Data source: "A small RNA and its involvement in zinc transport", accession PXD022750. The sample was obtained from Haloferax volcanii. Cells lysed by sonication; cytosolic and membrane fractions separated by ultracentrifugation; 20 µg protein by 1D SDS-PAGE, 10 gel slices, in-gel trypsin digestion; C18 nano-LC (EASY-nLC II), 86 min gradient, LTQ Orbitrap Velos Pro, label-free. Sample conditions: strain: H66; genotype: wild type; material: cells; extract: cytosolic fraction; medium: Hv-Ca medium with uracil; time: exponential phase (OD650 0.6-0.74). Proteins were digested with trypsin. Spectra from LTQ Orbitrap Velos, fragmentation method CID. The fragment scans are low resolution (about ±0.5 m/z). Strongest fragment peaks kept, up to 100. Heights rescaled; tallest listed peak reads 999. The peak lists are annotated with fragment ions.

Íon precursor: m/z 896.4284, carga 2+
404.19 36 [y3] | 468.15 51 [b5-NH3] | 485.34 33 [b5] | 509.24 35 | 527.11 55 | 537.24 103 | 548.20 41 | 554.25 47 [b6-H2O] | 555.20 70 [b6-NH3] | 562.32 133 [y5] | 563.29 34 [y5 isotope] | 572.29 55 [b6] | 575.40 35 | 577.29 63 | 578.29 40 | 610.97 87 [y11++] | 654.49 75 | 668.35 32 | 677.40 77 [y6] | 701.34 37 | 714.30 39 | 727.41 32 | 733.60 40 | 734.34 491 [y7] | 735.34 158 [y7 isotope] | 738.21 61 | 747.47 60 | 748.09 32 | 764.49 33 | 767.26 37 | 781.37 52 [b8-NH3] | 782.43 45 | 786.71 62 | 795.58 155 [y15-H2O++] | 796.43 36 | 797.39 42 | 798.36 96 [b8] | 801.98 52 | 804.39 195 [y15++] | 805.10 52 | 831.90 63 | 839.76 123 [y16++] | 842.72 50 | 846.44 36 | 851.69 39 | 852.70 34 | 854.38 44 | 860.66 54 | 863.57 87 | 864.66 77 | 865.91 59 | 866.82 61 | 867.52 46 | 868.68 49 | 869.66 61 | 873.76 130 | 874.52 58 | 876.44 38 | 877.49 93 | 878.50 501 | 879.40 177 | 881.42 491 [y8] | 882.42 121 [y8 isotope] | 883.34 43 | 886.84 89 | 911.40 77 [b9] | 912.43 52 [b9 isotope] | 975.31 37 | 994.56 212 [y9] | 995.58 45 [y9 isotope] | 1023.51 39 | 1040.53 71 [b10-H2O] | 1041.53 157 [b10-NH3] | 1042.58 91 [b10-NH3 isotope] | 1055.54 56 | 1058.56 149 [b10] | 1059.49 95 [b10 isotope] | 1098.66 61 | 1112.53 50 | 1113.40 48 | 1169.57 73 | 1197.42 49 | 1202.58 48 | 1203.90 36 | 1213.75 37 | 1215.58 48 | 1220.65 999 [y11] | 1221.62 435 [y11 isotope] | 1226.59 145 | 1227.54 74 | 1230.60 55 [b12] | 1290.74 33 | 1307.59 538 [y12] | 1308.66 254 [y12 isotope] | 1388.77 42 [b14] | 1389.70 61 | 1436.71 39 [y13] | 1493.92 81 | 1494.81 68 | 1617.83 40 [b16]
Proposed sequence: IANGESPELFGDGTQTR
P(correct): 99%
Other candidates: none close
Calculated mass: 1790.8435 Da
Mass error: -0.7 ppm
Share of listed intensity explained: 59%
Bonds covered: 12 of 16
Neutral mass: 1790.842 Da
Order not shown by the fragments: N3-G4, P7-E8, G13-T14, Q15-T16